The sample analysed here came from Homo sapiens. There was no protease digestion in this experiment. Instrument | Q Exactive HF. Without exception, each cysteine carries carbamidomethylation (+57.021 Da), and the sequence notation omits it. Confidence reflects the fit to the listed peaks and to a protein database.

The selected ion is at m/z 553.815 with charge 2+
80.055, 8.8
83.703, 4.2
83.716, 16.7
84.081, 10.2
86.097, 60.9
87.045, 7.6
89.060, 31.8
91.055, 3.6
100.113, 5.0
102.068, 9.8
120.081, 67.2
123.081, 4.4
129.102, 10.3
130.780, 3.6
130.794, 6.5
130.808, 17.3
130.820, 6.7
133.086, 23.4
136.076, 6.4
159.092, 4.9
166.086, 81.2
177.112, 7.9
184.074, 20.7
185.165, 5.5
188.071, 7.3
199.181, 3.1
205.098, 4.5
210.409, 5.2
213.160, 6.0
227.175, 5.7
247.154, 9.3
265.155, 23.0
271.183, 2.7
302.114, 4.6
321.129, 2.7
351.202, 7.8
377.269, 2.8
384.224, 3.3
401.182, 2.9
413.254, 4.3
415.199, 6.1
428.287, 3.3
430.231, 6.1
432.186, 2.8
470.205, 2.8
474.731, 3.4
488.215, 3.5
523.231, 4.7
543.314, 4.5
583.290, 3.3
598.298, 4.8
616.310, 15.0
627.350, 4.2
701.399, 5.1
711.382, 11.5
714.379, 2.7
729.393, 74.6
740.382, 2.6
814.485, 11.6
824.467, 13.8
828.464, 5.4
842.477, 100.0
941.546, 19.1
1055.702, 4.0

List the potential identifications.
  KSVDWLLVF - almost certain

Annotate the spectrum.
842.48 -> b7, 166.09 -> y1, 729.39 -> b6, 120.08 -> imm. F, 86.10 -> imm. L/I, 265.16 -> y2, 941.55 -> b8, 616.31 -> b5, 824.47 -> b7-H2O, 814.49 -> a7, 711.38 -> b6-H2O, 84.08 -> imm. K-NH3, 415.20 -> internal-DWL, 430.23 -> b4, 213.16 -> internal-LV, 227.18 -> internal-LL, 185.17 -> internal-LV-CO, 701.40 -> a6, 159.09 -> imm. W, 598.30 -> b5-H2O, 302.11 -> internal-DW, 413.25 -> internal-WLL, 488.22 -> internal-SVDW, 199.18 -> internal-LL-CO, 401.18 -> internal-VDW

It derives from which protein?
Thioredoxin domain-containing protein 15 (TXNDC15, Q96J42), residues 320 to 328.

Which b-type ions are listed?
b4, b5, b6, b7 and b8.